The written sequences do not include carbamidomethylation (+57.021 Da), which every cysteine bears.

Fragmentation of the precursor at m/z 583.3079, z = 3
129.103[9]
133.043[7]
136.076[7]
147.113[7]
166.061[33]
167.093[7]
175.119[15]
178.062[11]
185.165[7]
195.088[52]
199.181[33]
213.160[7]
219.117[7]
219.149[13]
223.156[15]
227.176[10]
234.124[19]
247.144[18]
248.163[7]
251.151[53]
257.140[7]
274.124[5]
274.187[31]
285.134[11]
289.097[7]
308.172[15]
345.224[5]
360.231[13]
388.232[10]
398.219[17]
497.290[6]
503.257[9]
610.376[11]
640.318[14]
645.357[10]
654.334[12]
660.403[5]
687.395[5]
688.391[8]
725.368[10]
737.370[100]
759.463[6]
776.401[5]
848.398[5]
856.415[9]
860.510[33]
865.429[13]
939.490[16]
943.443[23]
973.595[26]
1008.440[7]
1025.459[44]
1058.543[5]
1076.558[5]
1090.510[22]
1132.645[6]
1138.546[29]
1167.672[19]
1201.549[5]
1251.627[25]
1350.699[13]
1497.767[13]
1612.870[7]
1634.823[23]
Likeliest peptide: IHFVLLCQPHDNVR
Certainty: 99%
Mods: only the fixed ones
Theoretical neutral mass: 1746.8988 Da
Bonds covered: 13 of 13
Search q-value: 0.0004
Source protein: SEC-C domain-containing protein (HWQ14_16325, A0A7H8UI14)
Position in protein: 355-368
Taxon: Enterobacter cloacae
Observed mass: 1746.902 Da
Order not fixed by the main ion series: none
Fragment ions:
mz,ion
133.043,C(cam) immonium
175.119,y1
185.165,VL-CO internal
199.181,LL-CO internal
213.160,VL internal
219.149,FV-CO internal
223.156,a2
227.176,LL internal
247.144,FV internal
251.151,b2
257.140,HF-CO internal
274.124,LC internal
274.187,y2
285.134,HF internal
289.097,CQ internal
360.231,FVL internal
388.232,y3
398.219,b3
497.290,b4
503.257,y4
610.376,b5
640.318,y5
737.370,y6
848.398,y7-NH3
865.429,y7
1008.440,y8-NH3
1025.459,y8
1138.546,y9
1251.627,y10
1350.699,y11
1497.767,y12
1634.823,y13

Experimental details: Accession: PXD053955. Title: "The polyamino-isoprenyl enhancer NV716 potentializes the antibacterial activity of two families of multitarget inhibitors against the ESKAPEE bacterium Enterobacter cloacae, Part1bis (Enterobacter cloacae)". Species of origin: Enterobacter cloacae. Sample conditions: strain: ATCC 23355; material: cell lysate; extract: streptavidin enrichment of click-labelled proteins. Proteins were proteolysed with trypsin. Instrument = Q Exactive Plus. The software merged each recognised isotope cluster into one peak at charge 1.